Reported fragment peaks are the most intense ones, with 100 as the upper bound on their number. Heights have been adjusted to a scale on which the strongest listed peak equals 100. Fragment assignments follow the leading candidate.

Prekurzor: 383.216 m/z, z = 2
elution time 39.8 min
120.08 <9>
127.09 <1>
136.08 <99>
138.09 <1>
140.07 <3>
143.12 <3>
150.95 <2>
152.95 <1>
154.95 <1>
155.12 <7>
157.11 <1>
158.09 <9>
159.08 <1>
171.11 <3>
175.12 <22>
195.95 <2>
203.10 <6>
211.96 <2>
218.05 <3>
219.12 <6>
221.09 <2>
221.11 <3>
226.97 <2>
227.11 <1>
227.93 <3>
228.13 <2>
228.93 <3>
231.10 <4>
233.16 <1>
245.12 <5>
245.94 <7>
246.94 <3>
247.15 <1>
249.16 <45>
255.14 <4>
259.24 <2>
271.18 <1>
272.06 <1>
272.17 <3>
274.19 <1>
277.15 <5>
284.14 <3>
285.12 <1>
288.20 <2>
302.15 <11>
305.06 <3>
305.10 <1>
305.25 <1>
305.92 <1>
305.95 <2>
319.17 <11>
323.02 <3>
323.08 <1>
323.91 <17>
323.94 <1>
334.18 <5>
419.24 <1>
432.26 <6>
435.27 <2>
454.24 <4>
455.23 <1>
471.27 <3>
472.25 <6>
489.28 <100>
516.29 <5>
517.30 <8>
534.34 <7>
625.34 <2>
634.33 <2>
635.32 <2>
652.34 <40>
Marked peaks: 136.08 (immonium Y), 143.12 (int. GL-28), 157.11 (y1-18), 158.09 (y1-17), 171.11 (int. GL), 175.12 (y1), 221.09 (int. YG), 228.13 (int. GLG), 245.12 (y2-17), 249.16 (a2), 277.15 (b2), 302.15 (y3-17), 319.17 (y3), 334.18 (b3), 432.26 (y4), 471.27 (y5-18), 472.25 (y5-17), 489.28 (y5), 634.33 (y6-18), 635.32 (y6-17), 652.34 (y6)
Match: LYGLGSR 0.98
PTMs: none
Elemental formula: C34H56N10O10
Theoretical neutral mass: 764.4181 Da
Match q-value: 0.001
Protein match: leucine--tRNA ligase (PTSG_10153, F2UQG4)
Observed mass: 764.417 Da

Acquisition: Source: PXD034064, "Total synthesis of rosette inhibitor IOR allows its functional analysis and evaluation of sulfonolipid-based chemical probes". Enzymatic digestion was performed using trypsin.